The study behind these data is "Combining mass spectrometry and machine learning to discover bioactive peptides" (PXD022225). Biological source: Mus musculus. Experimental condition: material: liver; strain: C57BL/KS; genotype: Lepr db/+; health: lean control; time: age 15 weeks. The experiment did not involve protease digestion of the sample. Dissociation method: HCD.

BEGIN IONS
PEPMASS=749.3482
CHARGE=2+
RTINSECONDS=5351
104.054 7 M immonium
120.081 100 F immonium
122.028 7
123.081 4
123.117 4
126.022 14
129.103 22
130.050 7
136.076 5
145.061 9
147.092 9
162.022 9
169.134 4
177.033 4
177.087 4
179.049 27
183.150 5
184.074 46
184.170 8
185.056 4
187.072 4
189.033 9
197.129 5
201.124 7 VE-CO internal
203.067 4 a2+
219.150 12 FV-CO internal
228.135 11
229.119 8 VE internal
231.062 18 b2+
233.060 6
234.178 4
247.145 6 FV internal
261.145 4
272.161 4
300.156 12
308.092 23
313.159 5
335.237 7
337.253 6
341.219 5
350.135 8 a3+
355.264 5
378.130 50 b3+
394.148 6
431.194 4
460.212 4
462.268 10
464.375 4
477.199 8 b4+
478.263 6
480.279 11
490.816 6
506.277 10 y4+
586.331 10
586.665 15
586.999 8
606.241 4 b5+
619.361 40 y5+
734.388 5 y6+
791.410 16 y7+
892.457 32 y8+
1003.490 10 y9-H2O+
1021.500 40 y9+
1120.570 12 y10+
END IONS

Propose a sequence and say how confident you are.
DDFVETGDIRTMV
Posterior probability: 99%

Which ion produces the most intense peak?
The signal at m/z 120.081 is annotated F immonium: the immonium ion of phenylalanine.

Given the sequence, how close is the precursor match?
The m/z calculates to 749.3481, so the error is +0.1 ppm.